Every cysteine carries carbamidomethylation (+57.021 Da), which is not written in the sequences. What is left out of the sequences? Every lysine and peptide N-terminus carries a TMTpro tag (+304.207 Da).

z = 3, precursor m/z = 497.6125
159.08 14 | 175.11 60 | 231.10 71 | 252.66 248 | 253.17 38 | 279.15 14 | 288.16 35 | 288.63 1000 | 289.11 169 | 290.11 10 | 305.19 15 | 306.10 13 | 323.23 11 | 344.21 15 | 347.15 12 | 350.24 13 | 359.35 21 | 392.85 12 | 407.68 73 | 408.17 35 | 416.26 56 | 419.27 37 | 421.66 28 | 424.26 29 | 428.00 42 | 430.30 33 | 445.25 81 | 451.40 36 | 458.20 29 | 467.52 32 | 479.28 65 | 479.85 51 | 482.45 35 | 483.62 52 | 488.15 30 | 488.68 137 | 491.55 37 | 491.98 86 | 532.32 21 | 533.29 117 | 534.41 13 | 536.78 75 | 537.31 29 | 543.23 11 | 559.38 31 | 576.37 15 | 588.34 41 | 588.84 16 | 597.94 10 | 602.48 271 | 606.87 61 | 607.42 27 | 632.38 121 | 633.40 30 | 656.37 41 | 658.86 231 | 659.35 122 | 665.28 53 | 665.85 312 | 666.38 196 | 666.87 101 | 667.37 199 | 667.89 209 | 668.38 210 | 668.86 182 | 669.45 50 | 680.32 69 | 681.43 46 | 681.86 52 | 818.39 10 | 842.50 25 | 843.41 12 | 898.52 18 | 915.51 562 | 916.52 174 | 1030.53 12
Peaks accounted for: 175.11 y1, 288.16 y2, 419.27 y3, 533.29 y4, 632.38 y5, 915.51 y7, 458.20 y7++, 1030.53 y8, 288.63 b2++, 430.30 b4++, 479.85 b5++, 536.78 b6++, 602.48 b7++, 658.86 b8++, 559.38 b2-NH3, 656.37 b3-NH3, 491.98 precursor-H2O+++, 534.41 y4 13C, 633.40 y5 13C, 916.52 y7 13C
Matches: {"RDPWVNMLR": "confident, 99%"}
Molecular formula: C60[13C]7H108N18[15N]2O16S | Theoretical neutral mass: 1489.8148 Da | Mass error: +0.6 ppm | Backbone bonds with an ion: 7 of 8 | Taxon: Streptomyces formicae | Measured neutral mass: 1489.816 Da | Order not shown by the fragments: P3-W4

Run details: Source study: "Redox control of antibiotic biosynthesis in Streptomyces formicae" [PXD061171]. The sample under study is from Streptomyces formicae. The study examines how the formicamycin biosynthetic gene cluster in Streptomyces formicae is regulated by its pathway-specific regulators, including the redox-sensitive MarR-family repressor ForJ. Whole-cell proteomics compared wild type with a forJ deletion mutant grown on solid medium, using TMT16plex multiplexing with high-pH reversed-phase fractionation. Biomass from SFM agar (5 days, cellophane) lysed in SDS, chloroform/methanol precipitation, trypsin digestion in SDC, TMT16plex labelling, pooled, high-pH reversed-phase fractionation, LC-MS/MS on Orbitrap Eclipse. Sample conditions: material: whole-cell biomass; medium: SFM agar; time: 5 days growth. Proteins were cut into peptides with trypsin. Acquisition details: instrument Orbitrap Eclipse, fragmentation CID. Low-resolution MS/MS; allow 0.5 m/z on fragment masses.